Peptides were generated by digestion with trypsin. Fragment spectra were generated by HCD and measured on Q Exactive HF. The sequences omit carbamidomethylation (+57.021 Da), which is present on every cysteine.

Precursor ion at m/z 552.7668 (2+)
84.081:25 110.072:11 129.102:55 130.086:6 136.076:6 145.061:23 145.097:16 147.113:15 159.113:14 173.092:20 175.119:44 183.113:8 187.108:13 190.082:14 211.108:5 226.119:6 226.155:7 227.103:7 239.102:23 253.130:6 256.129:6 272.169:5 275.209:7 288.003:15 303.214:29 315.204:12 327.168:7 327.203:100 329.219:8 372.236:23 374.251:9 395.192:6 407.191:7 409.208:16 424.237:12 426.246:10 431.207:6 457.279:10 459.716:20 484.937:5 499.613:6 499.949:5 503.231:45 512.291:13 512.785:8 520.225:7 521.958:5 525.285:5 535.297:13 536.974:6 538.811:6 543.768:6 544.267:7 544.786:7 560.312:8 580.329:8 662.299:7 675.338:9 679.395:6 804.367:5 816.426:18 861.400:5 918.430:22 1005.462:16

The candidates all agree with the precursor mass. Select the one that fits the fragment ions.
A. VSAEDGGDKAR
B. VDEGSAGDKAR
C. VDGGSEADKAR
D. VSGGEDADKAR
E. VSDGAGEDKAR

D (VSGGEDADKAR). Series b and y, matched ions: 7 for A, 4 for B, 5 for C, 11 for D and 8 for E.

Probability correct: 0.99
Assigned peaks: 503.231 [y10++] | 175.119 [y1] | 84.081 [imm. K-NH3] | 918.430 [y9] | 459.716 [y9++] | 1005.462 [y10] | 159.113 [a2] | 187.108 [b2] | 675.338 [y6] | 374.251 [y3] | 560.312 [y5] | 544.267 [prec-H2O++ isotope] | 226.119 [b3-H2O] | 431.207 [y8++] | 543.768 [prec-H2O++] | 861.400 [y8]